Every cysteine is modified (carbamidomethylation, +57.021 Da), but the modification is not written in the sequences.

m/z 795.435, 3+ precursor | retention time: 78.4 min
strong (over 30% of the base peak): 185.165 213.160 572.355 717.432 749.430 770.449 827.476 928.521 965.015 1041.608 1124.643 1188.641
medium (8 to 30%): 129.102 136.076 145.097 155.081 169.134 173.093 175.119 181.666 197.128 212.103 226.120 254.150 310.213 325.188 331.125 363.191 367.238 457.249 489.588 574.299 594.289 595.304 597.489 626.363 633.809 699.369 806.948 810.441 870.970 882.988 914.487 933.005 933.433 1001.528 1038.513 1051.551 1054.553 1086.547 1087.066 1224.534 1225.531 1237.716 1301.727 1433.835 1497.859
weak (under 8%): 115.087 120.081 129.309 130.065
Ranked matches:
1) IVATATSGADPVIM(ox)LTGPTPATRK, probability 99%
Mods: oxidation on M14 | Formula: C103H178N28O34S | Monoisotopic mass: 2383.2781 Da | Matched intensity: 64% | Backbone bonds with an ion: 13 of 23 | Protein: Putative acyltransferase Rv0859 (fadA, O53871) | Protein's organism: Mycobacterium tuberculosis | Residues the ladder does not order: I1-V2, A3-A5, G8-A9, P11-V12, P18-T19, P20-K24
What each peak is:
572.355	y5
770.449	y7
827.476	y8
928.521	y9
1041.608	y10
1188.641	y11
1301.727	y12
1497.859	y14
749.430	y14(2+)
806.948	y15(2+)
870.970	y17(2+)
914.487	y18(2+)
965.015	y19(2+)
213.160	b2
129.102	y1-H2O
810.441	y8-NH3
1124.643	y11-CH4SO
717.432	y14-CH4SO(2+)
367.238	b4-H2O
185.165	a2
145.097	int. AT-CO
155.081	int. GP
169.134	int. PV-CO
173.093	int. AT
197.128	int. PV
310.213	int. PVI
331.125	int. SGAD
457.249	int. PVIM(ox)

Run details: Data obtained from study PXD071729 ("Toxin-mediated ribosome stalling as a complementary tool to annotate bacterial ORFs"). The sample analysed here came from Mycobacterium tuberculosis H37Rv. Cleaved with trypsin. Data acquired on Orbitrap Eclipse.